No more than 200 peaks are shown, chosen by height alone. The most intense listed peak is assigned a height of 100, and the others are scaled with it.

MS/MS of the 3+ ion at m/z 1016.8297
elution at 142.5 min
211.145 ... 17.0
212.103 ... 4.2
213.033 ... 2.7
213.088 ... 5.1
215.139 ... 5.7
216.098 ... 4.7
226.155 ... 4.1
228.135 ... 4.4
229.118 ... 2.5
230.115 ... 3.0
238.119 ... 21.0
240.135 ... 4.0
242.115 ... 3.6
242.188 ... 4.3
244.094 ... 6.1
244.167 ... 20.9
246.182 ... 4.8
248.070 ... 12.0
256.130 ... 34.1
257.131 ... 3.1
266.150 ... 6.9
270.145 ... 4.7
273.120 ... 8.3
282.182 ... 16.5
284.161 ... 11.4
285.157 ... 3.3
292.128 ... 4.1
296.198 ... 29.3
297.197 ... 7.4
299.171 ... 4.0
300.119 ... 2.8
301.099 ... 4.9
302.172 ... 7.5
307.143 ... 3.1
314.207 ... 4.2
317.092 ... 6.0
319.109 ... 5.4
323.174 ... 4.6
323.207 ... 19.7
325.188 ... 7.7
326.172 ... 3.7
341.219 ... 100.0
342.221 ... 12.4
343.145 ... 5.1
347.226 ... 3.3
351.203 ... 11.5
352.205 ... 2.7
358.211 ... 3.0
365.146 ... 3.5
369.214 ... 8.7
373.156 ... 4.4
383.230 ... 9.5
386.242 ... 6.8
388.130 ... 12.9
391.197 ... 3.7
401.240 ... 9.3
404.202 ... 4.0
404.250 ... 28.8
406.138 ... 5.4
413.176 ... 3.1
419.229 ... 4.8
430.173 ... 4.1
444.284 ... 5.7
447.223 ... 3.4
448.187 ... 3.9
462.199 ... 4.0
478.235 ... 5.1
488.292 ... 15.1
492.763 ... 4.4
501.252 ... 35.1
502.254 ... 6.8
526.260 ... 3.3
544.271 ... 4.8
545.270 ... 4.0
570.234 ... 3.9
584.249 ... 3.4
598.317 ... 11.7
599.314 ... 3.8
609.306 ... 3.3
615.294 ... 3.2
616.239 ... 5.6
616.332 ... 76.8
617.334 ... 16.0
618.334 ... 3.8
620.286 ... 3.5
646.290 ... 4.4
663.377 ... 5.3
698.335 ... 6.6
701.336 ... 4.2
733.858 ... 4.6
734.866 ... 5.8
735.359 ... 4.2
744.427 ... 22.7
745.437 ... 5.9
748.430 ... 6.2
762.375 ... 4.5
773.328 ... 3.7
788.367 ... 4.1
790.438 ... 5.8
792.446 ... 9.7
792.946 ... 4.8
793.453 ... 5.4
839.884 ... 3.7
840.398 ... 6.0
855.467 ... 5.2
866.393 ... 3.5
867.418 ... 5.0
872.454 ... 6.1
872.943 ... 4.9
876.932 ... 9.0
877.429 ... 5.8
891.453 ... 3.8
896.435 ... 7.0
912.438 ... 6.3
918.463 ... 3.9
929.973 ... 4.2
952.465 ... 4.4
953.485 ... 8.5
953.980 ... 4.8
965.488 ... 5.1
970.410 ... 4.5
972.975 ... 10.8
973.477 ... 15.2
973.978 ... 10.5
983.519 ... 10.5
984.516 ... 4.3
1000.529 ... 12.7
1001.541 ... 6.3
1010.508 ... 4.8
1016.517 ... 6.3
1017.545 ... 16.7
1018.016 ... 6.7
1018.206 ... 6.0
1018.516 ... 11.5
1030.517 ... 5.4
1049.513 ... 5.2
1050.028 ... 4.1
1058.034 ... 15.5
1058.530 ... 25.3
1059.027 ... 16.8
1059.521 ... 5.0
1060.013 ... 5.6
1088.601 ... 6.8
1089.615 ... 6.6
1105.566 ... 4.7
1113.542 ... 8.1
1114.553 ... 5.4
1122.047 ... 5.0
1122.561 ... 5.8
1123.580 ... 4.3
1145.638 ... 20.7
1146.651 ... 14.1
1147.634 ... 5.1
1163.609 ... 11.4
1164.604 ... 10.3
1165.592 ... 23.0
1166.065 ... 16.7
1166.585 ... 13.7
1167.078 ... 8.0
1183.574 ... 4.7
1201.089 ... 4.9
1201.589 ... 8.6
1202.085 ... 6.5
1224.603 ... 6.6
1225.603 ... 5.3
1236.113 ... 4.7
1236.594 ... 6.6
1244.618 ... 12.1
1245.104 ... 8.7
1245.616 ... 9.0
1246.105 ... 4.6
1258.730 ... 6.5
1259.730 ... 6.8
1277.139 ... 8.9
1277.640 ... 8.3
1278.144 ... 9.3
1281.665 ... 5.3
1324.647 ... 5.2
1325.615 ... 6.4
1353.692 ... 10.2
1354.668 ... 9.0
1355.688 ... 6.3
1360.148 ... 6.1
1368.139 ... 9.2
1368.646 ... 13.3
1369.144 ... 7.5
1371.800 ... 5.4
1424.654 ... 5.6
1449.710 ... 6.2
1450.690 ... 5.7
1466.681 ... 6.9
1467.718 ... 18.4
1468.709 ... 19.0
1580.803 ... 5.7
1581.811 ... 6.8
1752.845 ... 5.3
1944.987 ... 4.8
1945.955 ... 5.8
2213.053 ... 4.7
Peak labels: 246.18 (y2) | 347.23 (y3) | 404.25 (y4) | 616.33 (y6) | 744.43 (y7) | 1000.53 (y9) | 1163.61 (y10) | 1353.69 (y11) | 1467.72 (y12) | 1580.80 (y13) | 872.45 (y14^2) | 972.98 (y16^2) | 1058.03 (y18^2) | 1122.05 (y19^2) | 1165.59 (y20^2) | 1201.09 (y21^2) | 1244.62 (y22^2) | 1324.65 (y23^2) | 1368.14 (y24^2) | 1424.65 (y25^2) | 314.21 (b3) | 401.24 (b4) | 386.24 (y4-H2O) | 598.32 (y6-H2O) | 855.47 (y8-NH3) | 983.52 (y9-NH3) | 1449.71 (y12-H2O) | 1049.51 (y18-NH3^2) | 1113.54 (y19-NH3^2) | 1236.11 (y22-NH3^2) | 1466.68 (y26-NH3^2) | 296.20 (b3-H2O) | 383.23 (b4-H2O) | 701.34 (b7-H2O) | 788.37 (b8-H2O) | 1450.69 (b14-H2O) | 273.12 (int SQG) | 284.16 (int TIS-H2O) | 299.17 (int QGI) | 301.10 (int C[+57.0215]SA-H2O) | 302.17 (int TIS) | 319.11 (int C[+57.0215]SA) | 365.15 (int SNY) | 391.20 (int NYL) | 406.14 (int SC[+57.0215]SA) | 448.19 (int ISC[+57.0215]S) | 462.20 (int TISC[+57.0215]) | 617.33 (y6+i) | 618.33 (y6+2i) | 973.48 (y16^2+i) | 973.98 (y16^2+2i) | 984.52 (y9-NH3+i) | 1001.54 (y9+i) | 1058.53 (y18^2+i) | 1059.03 (y18^2+2i) | 1059.52 (y18^2+3i) | 1164.60 (y10+i) | 1201.59 (y21^2+i) | 1202.09 (y21^2+2i) | 1368.65 (y24^2+i) | 1369.14 (y24^2+2i) | 1468.71 (y12+i) | 1581.81 (y13+i)
Possible identities:
* VTISC[+57.0215]SASQGISNYLNW[+3.9949]YQQKPDGTVK - 0.90
Monoisotopic mass: 3047.4659 Da
Intensity explained: 39%
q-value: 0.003
Neutral mass: 3047.467 Da
Order not fixed by the main ion series: V1-T2, G10-I11, S12-N13, P22-D23, V26-K27

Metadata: The proteins had been digested by trypsin. Mass spectrometer Q Exactive HF, fragmentation HCD.